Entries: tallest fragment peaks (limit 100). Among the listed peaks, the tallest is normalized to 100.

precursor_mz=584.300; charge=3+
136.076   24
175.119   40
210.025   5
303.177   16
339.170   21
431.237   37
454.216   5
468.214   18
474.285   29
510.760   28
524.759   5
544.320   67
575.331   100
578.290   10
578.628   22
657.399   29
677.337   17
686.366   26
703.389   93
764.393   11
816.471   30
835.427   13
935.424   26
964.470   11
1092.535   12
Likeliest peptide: NRKYDEELQTWLR (99%)
Explained intensity: 66%; Bond coverage: 6 of 12; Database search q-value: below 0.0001; Protein: Chaperone SurA (surA, Q88QT4); Protein positions: 395-407; Taxon: Pseudomonas putida
Peak annotations: 136.076 Y immonium, 175.119 y1, 339.170 b5^2, 468.214 b7^2, 474.285 y3, 524.759 b8^2, 575.331 y4, 578.290 precursor-18^3, 578.628 precursor-17^3, 677.337 b5, 686.366 y5-17, 703.389 y5, 816.471 y6, 935.424 b7
Probably co-isolated: TTRELYAEQLIQAGR (3+), giving 303.177 y3, 431.237 y4, 544.320 y5, 764.393 b6, 835.427 b7, 964.470 b8, 1092.535 b9

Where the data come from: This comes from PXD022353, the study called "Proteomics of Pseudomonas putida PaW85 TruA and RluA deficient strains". Taxon: Pseudomonas putida KT2440. Conditions of this sample: strain: PaW85 (KT2440 isogenic); material: whole cells; genotype: wild type; medium: M9 glucose + casamino acids; time: mid-log phase. The sample was digested using trypsin. Instrument | LTQ Orbitrap XL.